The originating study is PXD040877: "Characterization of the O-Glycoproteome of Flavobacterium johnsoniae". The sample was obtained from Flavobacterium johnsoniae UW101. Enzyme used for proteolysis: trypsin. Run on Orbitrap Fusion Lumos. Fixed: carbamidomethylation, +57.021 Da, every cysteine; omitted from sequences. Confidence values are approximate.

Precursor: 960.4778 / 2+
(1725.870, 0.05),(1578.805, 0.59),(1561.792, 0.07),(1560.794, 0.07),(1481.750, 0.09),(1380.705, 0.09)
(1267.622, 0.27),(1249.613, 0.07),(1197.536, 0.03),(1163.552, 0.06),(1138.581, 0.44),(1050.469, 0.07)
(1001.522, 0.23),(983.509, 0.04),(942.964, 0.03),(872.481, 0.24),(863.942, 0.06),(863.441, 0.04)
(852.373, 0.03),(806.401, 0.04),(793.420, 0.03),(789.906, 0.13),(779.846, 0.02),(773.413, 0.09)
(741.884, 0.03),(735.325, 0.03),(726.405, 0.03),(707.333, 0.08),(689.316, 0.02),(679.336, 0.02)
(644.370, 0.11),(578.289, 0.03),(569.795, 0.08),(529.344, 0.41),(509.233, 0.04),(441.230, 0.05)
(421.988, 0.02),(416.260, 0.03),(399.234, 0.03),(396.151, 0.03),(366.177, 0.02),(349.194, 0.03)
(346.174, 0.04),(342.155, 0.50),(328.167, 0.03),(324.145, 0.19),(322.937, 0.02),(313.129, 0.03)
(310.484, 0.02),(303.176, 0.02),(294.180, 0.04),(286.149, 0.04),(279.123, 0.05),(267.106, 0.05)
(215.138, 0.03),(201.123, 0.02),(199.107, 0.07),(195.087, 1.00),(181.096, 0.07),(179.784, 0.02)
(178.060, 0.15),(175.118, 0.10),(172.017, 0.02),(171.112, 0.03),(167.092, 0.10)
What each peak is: 175.118 = y1, 303.176 = y2, 416.260 = y3, 529.344 = y4, 644.370 = y5, 773.413 = y6, 872.481 = y7, 1001.522 = y8, 1138.581 = y9, 569.795 = y9++, 1267.622 = y10, 1380.705 = y11, 1481.750 = y12, 1578.805 = y13, 789.906 = y13++, 1725.870 = y14, 863.441 = y14++, 195.087 = b2, 342.155 = b3, 286.149 = y2-NH3, 399.234 = y3-NH3, 983.509 = y8-H2O, 1249.613 = y10-H2O, 1560.794 = y13-H2O, 1561.792 = y13-NH3, 324.145 = b3-H2O, 167.092 = a2, 171.112 = PT-CO internal, 181.096 = PT-H2O internal, 199.107 = PT internal, 215.138 = TI internal, 267.106 = EH internal, 328.167 = FPT-H2O internal, 346.174 = FPT internal, 366.177 = HEV internal, 396.151 = EHE internal, 441.230 = PTIE internal, 509.233 = IEHE internal, 578.289 = PTIEH internal, 707.333 = PTIEHE internal, 863.942 = y14++ iso1
Proposed peptides:
* GHFPTIEHEVEDLIQR	99%
Modifications: none
Formula: C85H130N24O27
Calculated monoisotopic mass: 1918.9537 Da
Precursor mass error: -6.6 ppm
Matched intensity: 87%
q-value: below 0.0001
From protein: HAD-superfamily hydrolase, subfamily IA, variant 3 (Fjoh_2777, A5FG63)
Precursor neutral mass: 1918.941 Da